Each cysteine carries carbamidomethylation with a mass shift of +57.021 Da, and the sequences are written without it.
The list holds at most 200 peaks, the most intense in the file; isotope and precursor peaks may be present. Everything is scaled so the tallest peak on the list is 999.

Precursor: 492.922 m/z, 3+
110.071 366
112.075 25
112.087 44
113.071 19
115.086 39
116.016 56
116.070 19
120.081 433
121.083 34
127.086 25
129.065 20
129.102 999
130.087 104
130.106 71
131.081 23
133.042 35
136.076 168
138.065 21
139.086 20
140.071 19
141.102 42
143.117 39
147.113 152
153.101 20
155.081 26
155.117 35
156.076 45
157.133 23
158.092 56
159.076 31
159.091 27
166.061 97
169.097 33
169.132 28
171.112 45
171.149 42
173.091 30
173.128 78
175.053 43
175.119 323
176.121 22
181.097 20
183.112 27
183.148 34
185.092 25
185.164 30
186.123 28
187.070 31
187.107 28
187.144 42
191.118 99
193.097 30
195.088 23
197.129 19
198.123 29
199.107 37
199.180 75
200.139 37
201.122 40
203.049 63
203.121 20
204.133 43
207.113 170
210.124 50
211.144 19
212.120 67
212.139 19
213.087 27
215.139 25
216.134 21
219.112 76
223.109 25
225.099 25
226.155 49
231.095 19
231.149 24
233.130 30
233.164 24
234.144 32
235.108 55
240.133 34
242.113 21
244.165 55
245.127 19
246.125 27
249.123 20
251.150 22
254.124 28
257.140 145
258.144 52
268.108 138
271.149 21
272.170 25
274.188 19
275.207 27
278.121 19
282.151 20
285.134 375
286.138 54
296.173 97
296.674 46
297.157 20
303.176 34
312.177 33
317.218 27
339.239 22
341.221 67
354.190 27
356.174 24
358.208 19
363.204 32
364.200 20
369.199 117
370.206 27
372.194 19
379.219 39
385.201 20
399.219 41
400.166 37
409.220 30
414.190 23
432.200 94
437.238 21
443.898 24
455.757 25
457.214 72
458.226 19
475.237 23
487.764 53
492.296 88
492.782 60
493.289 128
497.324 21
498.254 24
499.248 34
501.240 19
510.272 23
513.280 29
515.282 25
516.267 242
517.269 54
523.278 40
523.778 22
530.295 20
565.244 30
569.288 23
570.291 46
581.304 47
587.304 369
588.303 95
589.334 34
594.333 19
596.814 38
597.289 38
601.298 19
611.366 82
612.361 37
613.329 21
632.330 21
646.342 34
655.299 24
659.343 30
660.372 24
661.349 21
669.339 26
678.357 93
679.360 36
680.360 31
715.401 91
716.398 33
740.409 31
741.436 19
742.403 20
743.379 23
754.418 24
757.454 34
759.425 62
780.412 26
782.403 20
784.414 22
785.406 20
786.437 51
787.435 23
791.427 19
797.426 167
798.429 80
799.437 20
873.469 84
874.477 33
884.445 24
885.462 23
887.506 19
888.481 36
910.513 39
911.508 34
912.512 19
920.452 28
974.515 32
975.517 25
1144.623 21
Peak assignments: {"175.119": "y1", "312.177": "y2", "369.199": "y3", "516.267": "y4", "587.304": "y5", "715.401": "y6", "786.437": "y7", "873.469": "y8", "437.238": "y8++", "974.515": "y9", "487.764": "y9++", "523.278": "y10++", "596.814": "y11++", "443.898": "y12+++", "285.134": "b2", "432.200": "b3", "158.092": "y1-NH3", "498.254": "y4-H2O", "414.190": "b3-H2O", "257.140": "a2", "356.174": "int(HFA)", "358.208": "int(SAKA)", "110.071": "H immonium", "112.087": "R-NH3 immonium", "120.081": "F immonium", "121.083": "F immonium isotope", "176.121": "y1 isotope", "258.144": "a2 isotope", "286.138": "b2 isotope", "370.206": "y3 isotope", "517.269": "y4 isotope", "523.778": "y10++ isotope", "588.303": "y5 isotope", "716.398": "y6 isotope", "787.435": "y7 isotope", "874.477": "y8 isotope", "975.517": "y9 isotope"}
Sequence: FHFATSAKAFGHR - 0.99
Modifications: none | Chemical formula: C69H97N21O16 | Bond coverage: 12 of 12 | Precursor neutral mass: 1475.744 Da | Order not fixed by the main ion series: none

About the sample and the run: Sample conditions: run type: standard. Fragmentation = HCD. Sample: chemically synthesised peptides.